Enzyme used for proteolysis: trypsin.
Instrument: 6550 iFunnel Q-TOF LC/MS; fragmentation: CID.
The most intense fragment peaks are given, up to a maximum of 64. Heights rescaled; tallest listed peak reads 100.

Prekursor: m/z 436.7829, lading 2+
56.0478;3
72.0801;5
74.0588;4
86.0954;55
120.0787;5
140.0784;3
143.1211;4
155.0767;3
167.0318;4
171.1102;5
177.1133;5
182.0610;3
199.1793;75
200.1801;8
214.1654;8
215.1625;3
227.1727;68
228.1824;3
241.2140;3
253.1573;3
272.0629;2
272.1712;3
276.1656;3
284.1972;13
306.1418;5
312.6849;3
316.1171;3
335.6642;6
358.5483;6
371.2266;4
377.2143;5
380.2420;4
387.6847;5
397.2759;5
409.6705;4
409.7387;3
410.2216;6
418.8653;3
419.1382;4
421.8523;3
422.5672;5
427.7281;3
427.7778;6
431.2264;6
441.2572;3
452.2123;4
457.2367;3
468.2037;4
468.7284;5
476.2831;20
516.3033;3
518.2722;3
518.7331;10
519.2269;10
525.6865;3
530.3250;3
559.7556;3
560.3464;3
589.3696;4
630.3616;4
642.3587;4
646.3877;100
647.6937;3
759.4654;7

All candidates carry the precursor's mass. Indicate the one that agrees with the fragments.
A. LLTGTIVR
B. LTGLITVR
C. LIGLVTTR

C, that is, LIGLVTTR.

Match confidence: very strong
Marked peaks:
72.08	imm(V)
74.06	imm(T)
86.10	imm(L/I)
199.18	a2
200.18	a2 iso1
227.17	b2
276.17	y2
284.20	b3
371.23	internal-GLVT
377.21	y3
380.24	y7^2+
397.28	b4
427.78	prec-H2O^2+
476.28	y4
589.37	y5
646.39	y6
759.47	y7